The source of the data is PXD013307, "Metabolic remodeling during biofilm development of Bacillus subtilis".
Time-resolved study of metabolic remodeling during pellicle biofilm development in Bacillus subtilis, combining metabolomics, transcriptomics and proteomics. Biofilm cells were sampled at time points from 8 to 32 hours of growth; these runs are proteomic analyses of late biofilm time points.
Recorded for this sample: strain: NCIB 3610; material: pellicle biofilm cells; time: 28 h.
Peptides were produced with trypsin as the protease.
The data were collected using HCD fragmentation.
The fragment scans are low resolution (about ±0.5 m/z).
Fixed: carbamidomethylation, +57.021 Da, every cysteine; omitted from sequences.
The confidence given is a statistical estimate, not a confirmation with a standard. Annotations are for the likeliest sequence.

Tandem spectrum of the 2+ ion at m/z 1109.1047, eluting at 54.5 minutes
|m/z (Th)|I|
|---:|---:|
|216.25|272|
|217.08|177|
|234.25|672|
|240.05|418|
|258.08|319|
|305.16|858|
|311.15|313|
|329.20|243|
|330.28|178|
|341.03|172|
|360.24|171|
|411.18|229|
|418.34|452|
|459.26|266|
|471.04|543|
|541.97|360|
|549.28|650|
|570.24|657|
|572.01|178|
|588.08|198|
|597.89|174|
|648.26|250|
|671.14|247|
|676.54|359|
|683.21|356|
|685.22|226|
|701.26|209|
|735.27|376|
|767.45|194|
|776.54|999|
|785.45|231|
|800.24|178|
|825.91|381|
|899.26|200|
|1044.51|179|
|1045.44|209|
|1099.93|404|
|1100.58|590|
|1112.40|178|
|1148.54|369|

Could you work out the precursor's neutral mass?
2216.195 Da, obtained as 2 × (m/z − 1.00728).

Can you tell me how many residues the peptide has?
A total of 21 residues.

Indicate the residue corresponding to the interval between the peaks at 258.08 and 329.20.
A residue mass of 71.04, that of alanine (A), matches the observed gap of 71.12.

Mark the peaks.
y2 +SK 234.25
y3 +A 305.16
y4 +I 418.34
y5 +M 549.28
y6 +V 648.26
y7 +S 735.27
y20^2 1044.51
b2 +EQ 258.08
b3 +A 329.20
b10 1112.40
b15^2 785.45
y2-18 216.25
b2-18 240.05
b3-18 311.15
b4-17 411.18
precursor-18^2 1099.93

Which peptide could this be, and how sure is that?
1) EQAVSALREQVASLSVMIASK [secure]

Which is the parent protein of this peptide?
ATP synthase subunit b (atpF, P37814), residues 124 to 144.

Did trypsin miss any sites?
Missed after R8; count 1.